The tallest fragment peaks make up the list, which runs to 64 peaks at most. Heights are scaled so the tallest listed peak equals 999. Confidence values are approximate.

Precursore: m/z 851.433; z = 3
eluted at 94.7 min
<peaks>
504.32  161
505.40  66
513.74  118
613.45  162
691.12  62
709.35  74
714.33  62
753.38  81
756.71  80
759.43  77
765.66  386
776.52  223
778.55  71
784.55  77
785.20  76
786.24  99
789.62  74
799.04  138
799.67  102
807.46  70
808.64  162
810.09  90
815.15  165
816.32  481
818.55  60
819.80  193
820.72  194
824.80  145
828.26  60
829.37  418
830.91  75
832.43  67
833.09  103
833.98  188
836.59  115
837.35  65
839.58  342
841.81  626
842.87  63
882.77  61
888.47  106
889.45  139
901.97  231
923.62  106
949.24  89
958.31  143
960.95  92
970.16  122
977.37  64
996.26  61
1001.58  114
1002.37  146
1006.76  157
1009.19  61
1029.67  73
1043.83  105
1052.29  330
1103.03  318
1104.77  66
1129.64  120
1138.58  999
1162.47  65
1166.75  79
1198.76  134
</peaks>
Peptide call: LYATTSLYSAWDKQ[+0.9840]FYPDLIR, about even or LYATTSLYSAWDKQFYPDLIR at M+1, less likely
Protein's organism: Mus musculus
Observed mass: 2551.277 Da
Assignments (best match):
| m/z | ion |
|---|---|
| 613.45 | y5 |
| 776.52 | y6 |
| 820.72 | y13++ |
| 901.97 | y14++ |
| 923.62 | y7 |
| 1002.37 | y16++ |
| 1052.29 | y17++ or y8 |
| 1103.03 | y18++ |
| 1138.58 | y19++ |

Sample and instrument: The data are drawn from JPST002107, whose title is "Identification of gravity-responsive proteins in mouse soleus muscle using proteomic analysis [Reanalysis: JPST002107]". Organism: Mus musculus. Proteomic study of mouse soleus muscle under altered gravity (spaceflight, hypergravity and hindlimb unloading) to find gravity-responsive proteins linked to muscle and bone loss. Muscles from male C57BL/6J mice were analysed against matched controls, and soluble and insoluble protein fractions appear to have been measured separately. The sample was digested using trypsin. Instrument: LTQ Orbitrap Elite; fragmentation: CID. Fragment tolerance: 0.5 m/z.